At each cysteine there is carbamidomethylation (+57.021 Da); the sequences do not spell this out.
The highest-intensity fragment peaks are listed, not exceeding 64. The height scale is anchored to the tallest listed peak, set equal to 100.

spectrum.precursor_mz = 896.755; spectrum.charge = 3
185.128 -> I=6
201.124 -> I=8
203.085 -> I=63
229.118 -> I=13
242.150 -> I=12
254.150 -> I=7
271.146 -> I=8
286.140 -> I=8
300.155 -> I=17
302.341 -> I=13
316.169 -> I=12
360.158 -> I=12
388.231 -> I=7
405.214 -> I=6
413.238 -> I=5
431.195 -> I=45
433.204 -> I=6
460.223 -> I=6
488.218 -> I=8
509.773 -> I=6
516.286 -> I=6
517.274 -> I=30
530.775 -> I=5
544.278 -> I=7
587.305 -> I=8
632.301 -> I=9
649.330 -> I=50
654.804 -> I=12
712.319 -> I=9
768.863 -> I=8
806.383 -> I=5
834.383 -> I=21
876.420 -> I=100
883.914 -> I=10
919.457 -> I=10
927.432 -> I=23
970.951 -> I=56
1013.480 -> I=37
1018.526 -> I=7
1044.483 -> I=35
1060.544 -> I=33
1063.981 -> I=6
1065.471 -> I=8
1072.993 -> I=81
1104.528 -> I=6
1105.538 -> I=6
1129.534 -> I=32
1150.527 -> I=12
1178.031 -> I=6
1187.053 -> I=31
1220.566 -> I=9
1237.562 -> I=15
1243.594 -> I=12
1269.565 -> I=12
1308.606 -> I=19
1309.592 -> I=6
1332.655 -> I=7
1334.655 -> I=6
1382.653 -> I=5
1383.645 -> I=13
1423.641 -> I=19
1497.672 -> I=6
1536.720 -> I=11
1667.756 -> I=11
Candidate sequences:
1) MAIDLGFSSVMIDASHHPFDENVR (prob. 99%)
Molecular formula: C117H178N32O37S2
Theoretical neutral mass: 2687.2472 Da
Intensity explained: 76%
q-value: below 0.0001
Residues whose order the peaks leave open: M1-A2, P18-F19, N22-R24
Identified fragments:
185.128 -> I=6 int. AI
201.124 -> I=8 int. ID-CO
203.085 -> I=63 b2
229.118 -> I=13 int. ID
242.150 -> I=12 ?
254.150 -> I=7 ?
271.146 -> I=8 ?
286.140 -> I=8 int. DLG
300.155 -> I=17 int. AID
302.341 -> I=13 ?
316.169 -> I=12 b3
360.158 -> I=12 int. MID
388.231 -> I=7 y3
405.214 -> I=6 int. LGFS
413.238 -> I=5 int. AIDL
431.195 -> I=45 b4
433.204 -> I=6 int. DLGF
460.223 -> I=6 ?
488.218 -> I=8 ?
509.773 -> I=6 ?
516.286 -> I=6 a5
517.274 -> I=30 y4
530.775 -> I=5 ?
544.278 -> I=7 b5
587.305 -> I=8 ?
632.301 -> I=9 y5
649.330 -> I=50 ?
654.804 -> I=12 y11++
712.319 -> I=9 y12++
768.863 -> I=8 y13++
806.383 -> I=5 ?
834.383 -> I=21 y14++
876.420 -> I=100 y7
883.914 -> I=10 y15++
919.457 -> I=10 ?
927.432 -> I=23 y16++
970.951 -> I=56 y17++
1013.480 -> I=37 y8
1018.526 -> I=7 ?
1044.483 -> I=35 y18++
1060.544 -> I=33 ?
1063.981 -> I=6 y19-H2O++
1065.471 -> I=8 ?
1072.993 -> I=81 y19++
1104.528 -> I=6 ?
1105.538 -> I=6 ?
1129.534 -> I=32 y20++
1150.527 -> I=12 y9
1178.031 -> I=6 y21-H2O++
1187.053 -> I=31 y21++
1220.566 -> I=9 ?
1237.562 -> I=15 y10
1243.594 -> I=12 y22++
1269.565 -> I=12 ?
1308.606 -> I=19 y11
1309.592 -> I=6 ?
1332.655 -> I=7 ?
1334.655 -> I=6 ?
1382.653 -> I=5 ?
1383.645 -> I=13 ?
1423.641 -> I=19 y12
1497.672 -> I=6 ?
1536.720 -> I=11 y13
1667.756 -> I=11 y14

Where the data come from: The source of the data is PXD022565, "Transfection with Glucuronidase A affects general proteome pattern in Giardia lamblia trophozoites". Organism: Giardia duodenalis assemblage B. Recorded for this sample: strain: WBC6; material: trophozoites; genotype: wild type (untransfected); medium: modified TYI-S-33. Enzymatic digestion was performed using trypsin. Setup: Q Exactive HF, HCD.